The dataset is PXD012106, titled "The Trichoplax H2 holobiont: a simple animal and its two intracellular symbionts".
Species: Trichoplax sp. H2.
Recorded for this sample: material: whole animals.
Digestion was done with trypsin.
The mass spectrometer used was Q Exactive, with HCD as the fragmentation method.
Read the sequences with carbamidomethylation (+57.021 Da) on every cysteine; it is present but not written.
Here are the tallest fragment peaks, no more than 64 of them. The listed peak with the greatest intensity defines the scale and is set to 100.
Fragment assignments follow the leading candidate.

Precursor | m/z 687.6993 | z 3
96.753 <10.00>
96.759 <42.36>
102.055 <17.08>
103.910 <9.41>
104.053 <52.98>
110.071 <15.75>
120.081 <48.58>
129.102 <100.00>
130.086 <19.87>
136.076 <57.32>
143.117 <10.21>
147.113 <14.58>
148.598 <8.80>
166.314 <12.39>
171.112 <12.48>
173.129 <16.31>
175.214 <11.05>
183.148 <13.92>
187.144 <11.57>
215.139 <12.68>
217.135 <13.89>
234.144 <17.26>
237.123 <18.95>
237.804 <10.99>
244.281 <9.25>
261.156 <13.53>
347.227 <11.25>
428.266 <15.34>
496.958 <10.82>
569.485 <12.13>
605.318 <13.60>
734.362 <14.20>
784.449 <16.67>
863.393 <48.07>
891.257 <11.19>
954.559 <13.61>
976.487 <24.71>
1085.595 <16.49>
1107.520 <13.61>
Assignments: [(102.06, "imm E"), (104.05, "imm M"), (129.10, "y(1)-H2O"), (130.09, "y(1)-NH3"), (143.12, "a(2)"), (147.11, "y(1)"), (171.11, "b(2)"), (234.14, "y(2)"), (347.23, "y(3)"), (605.32, "y(5)"), (734.36, "y(6)"), (784.45, "b(8)"), (863.39, "y(7)"), (954.56, "b(10)"), (976.49, "y(8)"), (1085.60, "b(11)"), (1107.52, "y(9)")]
Best match: IGVSKGELVAMLEEEELSK, 99%
Modified residues: none | Calculated monoisotopic mass: 2060.0711 Da | Matched intensity: 52% | Cleavages seen: 10 of 18 | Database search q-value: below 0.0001 | From protein: ADP-ribosylation factor-like protein 1 (TRIADDRAFT_51633, B3RK59) | Observed mass: 2060.076 Da